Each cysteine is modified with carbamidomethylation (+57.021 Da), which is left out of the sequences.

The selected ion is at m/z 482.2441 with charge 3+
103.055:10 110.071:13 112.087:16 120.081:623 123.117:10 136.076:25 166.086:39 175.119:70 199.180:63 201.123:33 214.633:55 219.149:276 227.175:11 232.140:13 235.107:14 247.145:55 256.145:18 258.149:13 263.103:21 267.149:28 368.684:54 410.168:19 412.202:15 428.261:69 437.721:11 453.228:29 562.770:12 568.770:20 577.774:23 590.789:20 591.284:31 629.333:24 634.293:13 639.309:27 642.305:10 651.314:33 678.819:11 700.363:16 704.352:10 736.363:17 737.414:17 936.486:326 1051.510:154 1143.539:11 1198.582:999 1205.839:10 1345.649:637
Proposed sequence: unknown
Observed mass: 1443.710 Da

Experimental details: The analysed material came from Danio rerio. The sample: material: larval heads. Enzyme used for proteolysis: trypsin. Mass spectrometer used: Q Exactive. The software merged each recognised isotope cluster into one peak at charge 1.